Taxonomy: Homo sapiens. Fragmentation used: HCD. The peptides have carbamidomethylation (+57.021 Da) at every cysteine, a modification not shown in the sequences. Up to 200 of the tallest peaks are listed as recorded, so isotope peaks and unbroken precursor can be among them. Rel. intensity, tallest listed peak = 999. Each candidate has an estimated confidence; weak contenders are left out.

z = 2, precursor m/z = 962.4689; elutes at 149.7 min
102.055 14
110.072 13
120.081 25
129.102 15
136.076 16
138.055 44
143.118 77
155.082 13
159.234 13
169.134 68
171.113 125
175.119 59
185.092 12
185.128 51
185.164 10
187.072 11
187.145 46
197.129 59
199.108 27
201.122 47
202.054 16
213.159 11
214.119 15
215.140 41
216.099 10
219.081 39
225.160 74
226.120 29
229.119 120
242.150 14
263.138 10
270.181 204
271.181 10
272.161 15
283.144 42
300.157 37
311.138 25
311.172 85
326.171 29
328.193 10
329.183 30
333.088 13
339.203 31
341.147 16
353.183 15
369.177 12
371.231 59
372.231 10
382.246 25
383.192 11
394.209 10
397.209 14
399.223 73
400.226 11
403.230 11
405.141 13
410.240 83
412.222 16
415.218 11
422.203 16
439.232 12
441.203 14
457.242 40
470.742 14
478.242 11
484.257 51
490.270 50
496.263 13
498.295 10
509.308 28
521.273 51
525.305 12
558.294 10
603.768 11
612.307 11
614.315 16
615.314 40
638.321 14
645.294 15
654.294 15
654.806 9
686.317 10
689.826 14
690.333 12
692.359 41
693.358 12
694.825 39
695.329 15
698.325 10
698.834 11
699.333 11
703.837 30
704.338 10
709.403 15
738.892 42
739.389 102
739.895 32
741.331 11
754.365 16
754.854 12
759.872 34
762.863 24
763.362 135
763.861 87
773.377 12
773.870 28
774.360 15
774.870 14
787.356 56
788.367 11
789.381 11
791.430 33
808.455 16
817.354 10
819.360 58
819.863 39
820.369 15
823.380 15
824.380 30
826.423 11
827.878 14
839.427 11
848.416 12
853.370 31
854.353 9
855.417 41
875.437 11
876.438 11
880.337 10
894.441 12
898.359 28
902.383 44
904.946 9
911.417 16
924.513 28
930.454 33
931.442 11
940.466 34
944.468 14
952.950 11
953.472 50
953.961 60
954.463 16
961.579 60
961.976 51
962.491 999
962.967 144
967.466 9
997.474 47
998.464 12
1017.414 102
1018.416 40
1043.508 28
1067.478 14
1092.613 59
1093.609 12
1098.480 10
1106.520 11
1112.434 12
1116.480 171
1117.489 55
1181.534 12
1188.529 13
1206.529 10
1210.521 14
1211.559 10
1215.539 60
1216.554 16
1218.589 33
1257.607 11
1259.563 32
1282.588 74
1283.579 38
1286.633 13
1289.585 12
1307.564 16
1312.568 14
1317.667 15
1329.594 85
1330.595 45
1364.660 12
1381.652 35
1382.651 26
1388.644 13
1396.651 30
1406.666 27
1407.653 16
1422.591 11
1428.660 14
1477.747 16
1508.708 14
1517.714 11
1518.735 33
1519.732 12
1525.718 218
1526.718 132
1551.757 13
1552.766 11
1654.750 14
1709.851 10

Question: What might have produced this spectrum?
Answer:
* GLVEPVNVVDN(+0.98)GDGTHTVT, very strong

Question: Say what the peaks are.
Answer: 102.055 y1-H2O, 110.072 imm(H), 143.118 a2, 169.134 int(PV-CO), 171.113 b2, 185.164 int(LV-CO), 197.129 int(PV), 201.122 y2-H2O, 213.159 int(LV), 214.119 int(VN), 229.119 int(VE), 270.181 b3, 311.172 int(PVN), 326.171 int(VEP), 371.231 a4, 372.231 a4 isotope, 399.223 b4, 400.226 b4 isotope, 410.240 int(PVNV), 439.232 y4-H2O, 457.242 y4, 509.308 int(PVNVV), 558.294 y5, 615.314 y6, 692.359 b7-NH3, 693.358 b7-NH3 isotope, 754.365 y15-H2O 2+, 754.854 y15-NH3 2+, 763.362 y15 2+, 763.861 y15 2+ isotope, 787.356 y8, 791.430 b8-NH3, 808.455 b8, 819.360 y16-NH3 2+, 819.863 y16-NH3 2+ isotope, 820.369 y16-NH3 2+ 2nd isotope, 827.878 y16 2+, 902.383 y9, 953.472 prec-H2O 2+, 953.961 prec-NH3 2+, 954.463 prec-NH3 2+ isotope, 1017.414 y10, 1018.416 y10 isotope, 1098.480 y11-H2O, 1116.480 y11, 1117.489 y11 isotope, 1215.539 y12, 1312.568 y13-NH3, 1329.594 y13, 1330.595 y13 isotope, 1428.660 y14, 1508.708 y15-NH3, 1525.718 y15, 1526.718 y15 isotope, 1654.750 y16

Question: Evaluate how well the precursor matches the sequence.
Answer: Calculated m/z 962.4684 implies an error of +0.6 ppm.

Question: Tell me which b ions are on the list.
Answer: b2, b3, b4 and b8.